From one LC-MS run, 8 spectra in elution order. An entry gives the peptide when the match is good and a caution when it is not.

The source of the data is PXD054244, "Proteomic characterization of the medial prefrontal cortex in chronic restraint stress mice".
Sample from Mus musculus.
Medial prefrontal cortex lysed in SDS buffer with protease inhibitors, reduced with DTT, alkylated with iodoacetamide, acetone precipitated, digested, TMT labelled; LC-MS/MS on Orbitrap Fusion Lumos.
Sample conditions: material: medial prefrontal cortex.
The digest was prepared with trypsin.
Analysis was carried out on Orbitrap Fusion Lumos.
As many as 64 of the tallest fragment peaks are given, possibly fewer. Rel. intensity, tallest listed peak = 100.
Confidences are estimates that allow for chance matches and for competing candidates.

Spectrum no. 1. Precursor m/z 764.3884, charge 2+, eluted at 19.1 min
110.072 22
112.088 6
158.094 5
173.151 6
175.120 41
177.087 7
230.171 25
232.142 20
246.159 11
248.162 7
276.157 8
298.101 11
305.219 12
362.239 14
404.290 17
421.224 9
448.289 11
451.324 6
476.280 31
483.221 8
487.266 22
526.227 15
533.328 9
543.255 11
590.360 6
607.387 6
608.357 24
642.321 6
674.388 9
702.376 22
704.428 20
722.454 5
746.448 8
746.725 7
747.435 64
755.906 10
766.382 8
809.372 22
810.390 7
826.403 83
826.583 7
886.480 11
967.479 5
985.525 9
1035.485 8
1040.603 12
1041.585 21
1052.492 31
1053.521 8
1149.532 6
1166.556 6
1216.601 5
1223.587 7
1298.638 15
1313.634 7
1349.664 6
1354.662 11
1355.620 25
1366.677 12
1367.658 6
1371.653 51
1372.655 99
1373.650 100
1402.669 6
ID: not identified

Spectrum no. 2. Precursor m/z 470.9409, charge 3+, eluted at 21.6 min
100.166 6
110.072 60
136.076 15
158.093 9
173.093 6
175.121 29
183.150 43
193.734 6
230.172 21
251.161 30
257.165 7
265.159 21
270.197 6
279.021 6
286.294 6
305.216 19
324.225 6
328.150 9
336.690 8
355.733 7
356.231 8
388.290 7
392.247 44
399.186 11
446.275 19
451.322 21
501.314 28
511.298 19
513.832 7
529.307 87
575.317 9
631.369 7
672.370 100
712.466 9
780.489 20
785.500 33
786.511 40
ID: [TMTpro]-SHPLPETAVR - 90%
Bonds covered: 6 of 9 | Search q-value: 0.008
What each peak is:
110.072: imm(H)
158.093: y1-NH3
173.093: int. TA
175.121: y1
257.165: y2-NH3
265.159: b2++
305.216: whole tag
328.150: int. PET
336.690: y6++
392.247: b1
399.186: int. PETA
446.275: y4
501.314: a2
511.298: b2-H2O
529.307: b2
575.317: y5
672.370: y6

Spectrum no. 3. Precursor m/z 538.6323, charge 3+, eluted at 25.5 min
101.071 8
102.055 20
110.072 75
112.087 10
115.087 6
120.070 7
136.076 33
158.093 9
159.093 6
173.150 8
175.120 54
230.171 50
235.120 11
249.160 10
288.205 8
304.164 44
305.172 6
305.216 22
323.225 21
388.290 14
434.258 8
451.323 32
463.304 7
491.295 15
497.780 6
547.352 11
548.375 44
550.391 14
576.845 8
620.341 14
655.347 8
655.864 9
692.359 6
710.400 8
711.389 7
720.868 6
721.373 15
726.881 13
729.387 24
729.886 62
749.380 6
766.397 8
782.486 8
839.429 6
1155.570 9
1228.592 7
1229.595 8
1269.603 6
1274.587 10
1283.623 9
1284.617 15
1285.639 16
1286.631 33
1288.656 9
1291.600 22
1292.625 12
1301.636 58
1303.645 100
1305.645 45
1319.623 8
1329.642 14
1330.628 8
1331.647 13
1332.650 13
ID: [TMTpro]-WEEK[TMTpro]EER - 70%
What each peak is:
102.055: imm(E)
112.087: imm(R-NH3)
158.093: y1-NH3
159.093: imm(W)
175.120: y1
304.164: y2
305.216: whole tag
463.304: a1
491.295: b1
497.780: y5++
620.341: b2
655.864: b5++
711.389: b6-H2O++
749.380: b3

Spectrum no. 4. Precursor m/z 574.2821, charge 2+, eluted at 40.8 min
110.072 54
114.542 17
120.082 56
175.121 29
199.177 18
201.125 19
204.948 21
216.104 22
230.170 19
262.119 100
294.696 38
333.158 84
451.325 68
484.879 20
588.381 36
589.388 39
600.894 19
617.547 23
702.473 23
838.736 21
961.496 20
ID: unknown

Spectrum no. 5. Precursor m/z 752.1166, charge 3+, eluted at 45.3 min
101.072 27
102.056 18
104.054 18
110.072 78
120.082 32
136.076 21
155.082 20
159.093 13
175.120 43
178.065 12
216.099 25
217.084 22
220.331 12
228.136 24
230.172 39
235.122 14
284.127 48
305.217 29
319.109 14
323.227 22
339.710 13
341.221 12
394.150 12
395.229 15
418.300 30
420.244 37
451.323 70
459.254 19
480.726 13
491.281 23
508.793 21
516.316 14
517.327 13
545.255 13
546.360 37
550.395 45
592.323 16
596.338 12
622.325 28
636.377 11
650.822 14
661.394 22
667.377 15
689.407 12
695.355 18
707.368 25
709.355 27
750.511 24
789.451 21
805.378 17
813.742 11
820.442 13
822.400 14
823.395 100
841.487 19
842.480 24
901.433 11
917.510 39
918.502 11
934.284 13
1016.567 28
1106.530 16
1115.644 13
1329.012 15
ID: none found

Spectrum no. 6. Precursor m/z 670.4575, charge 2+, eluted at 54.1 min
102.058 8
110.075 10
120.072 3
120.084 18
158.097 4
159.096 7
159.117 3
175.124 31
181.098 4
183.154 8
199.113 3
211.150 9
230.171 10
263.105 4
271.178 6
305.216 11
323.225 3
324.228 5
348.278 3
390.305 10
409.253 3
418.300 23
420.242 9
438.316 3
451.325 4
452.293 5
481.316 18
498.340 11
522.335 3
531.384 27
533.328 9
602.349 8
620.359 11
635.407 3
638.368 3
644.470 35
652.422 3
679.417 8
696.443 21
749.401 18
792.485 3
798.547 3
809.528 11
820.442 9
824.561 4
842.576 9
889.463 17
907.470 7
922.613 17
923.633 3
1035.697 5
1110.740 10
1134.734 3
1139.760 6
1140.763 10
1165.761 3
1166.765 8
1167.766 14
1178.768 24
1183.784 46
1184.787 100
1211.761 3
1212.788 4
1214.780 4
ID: [TMTpro]-LLLPTPLLR - 70%
What each peak is:
271.178: y2-NH3
305.216: whole tag
324.228: int. LLP
390.305: a1
418.300: b1
481.316: y4-NH3
498.340: y4
522.335: int. PTPLL
531.384: b2
644.470: b3
679.417: y6-NH3
696.443: y6
809.528: y7
824.561: b5-H2O
842.576: b5
922.613: y8

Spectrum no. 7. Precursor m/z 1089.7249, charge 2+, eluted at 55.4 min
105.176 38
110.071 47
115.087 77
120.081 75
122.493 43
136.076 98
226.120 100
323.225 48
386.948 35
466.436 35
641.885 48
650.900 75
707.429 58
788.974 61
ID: none found

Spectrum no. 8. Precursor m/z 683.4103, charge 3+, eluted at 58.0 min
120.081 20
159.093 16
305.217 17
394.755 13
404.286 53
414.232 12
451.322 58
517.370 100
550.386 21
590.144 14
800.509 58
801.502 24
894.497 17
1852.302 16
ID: [TMTpro]-VLPWLGAIDDNVK[TMTpro] - 95%
Bonds covered: 6 of 12 | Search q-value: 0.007
What each peak is:
159.093: imm(W)
305.217: whole tag
404.286: b1
451.322: y1
517.370: b2
550.386: y2
800.509: b4
894.497: y5